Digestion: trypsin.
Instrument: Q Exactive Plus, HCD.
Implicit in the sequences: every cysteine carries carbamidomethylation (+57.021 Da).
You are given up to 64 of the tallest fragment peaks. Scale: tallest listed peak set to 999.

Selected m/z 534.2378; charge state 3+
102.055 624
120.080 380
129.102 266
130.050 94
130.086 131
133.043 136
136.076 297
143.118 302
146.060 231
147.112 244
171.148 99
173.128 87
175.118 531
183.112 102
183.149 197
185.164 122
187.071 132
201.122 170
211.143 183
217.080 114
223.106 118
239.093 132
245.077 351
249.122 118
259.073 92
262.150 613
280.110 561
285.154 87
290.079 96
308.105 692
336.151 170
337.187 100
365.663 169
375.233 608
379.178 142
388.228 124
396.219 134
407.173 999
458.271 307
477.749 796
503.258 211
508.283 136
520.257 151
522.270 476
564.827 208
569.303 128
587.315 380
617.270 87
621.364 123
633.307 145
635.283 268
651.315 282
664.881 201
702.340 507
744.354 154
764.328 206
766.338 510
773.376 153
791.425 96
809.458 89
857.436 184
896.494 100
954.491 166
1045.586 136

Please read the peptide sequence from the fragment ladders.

The precursor ion at m/z 534.2378 carries charge 3+, so its neutral mass is 1599.692 Da.

y fragments, read from the C-terminus, starting with one water and one proton (19.018):
y1 175.118: +156.100 = R
y2 262.150: +87.032 = S
y3 375.233: +113.083 = L/I
y4 522.270: +147.037 = M(+15.99)
y5 651.315: +129.045 = E
y6 766.338: +115.023 = D
The gap from the last y ion to the whole peptide (MH+) is 834.36, which corresponds to an unresolved gap

b series from the N-terminal end, starting value H+ (1.007):
b2 308.105: +307.098 = a gap that may be C(+57.02) + F (this step gives no order)
b3 407.173: +99.068 = V
b4 520.257: +113.084 = L/I
b5 635.283: +115.026 = D
b6 764.328: +129.045 = E

Between the cleavages of b 764.328 and y 766.338, by the precursor mass: 71.04 = A

These singly charged ions give only part of the sequence: [307.098]VLDEADEM(+15.99)LSR. Mass does not tell L from I, so L stands for either.

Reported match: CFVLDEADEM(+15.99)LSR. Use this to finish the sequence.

C(+57.02)F weighs 307.099, for the gap of 307.098.
Its calculated mass is 1599.691 Da, and the precursor gives 1599.692.

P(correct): 0.99
Matched peaks:
102.055: E immonium
120.080: F immonium
133.043: a(1)
173.128: int. LS-CO
175.118: y(1)
183.112: int. LS-H2O
187.071: int. AD
201.122: int. LS
217.080: int. DE-CO
245.077: int. DE
262.150: y(2)
280.110: a(2)
308.105: b(2)
375.233: y(3)
379.178: a(3)
407.173: b(3)
458.271: y(4)-CH4SO
520.257: b(4)
522.270: y(4)
587.315: y(5)-CH4SO
617.270: b(5)-H2O
635.283: b(5)
651.315: y(5)
702.340: y(6)-CH4SO
764.328: b(6)
766.338: y(6)
773.376: y(7)-CH4SO